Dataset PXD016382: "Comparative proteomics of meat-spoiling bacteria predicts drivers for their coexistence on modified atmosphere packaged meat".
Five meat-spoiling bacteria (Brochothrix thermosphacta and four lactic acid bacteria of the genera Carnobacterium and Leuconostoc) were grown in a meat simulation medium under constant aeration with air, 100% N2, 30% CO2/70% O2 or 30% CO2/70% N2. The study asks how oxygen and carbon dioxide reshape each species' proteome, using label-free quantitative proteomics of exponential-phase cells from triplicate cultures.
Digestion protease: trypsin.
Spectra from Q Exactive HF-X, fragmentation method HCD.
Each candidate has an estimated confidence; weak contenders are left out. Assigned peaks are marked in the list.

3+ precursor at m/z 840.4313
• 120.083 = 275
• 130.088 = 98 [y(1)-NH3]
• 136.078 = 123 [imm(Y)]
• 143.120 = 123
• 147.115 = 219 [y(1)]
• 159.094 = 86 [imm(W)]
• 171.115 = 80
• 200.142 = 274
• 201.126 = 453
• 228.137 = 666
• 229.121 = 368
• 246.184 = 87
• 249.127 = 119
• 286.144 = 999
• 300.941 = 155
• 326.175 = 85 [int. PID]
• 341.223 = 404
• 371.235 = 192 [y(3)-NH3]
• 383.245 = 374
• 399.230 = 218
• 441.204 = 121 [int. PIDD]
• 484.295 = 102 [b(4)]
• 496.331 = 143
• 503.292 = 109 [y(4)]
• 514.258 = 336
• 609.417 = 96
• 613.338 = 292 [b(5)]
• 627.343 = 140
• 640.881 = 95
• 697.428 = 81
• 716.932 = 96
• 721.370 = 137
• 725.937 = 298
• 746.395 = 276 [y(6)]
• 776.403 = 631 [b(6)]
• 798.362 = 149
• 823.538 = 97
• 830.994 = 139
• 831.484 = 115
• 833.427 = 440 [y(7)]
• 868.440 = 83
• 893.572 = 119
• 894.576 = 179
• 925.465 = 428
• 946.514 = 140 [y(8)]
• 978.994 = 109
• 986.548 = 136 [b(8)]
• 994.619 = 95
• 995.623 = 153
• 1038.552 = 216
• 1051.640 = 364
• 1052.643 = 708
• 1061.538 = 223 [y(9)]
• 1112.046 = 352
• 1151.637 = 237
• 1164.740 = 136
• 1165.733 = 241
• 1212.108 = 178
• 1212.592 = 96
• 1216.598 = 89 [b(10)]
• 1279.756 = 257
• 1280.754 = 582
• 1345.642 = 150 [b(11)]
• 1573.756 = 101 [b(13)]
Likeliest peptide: RDVIEYPIDDELDISGWDLQK [fairly confident]
Mods: none
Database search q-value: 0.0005
Protein: Nucleotidyltransferase domain-containing protein (RAK27_13070, A0AAW9JY81)
Taxon: Carnobacterium maltaromaticum
Measured neutral mass: 2518.272 Da
Stretches of unproven order: R1-I4, P7-I8, G16-W17, D18-Q20
Another precursor seems to contribute: DIGIDLGTANVLIHVK (2+, m/z 839.49): b(2) 229.121, y(2) 246.184, b(3) 286.144, y(3) 383.245, b(4) 399.230, y(4) 496.331, b(5) 514.258, y(5) 609.417, b(6) 627.343, y(8) 893.572, y(9) 994.619, y(10) 1051.640, y(12) 1279.756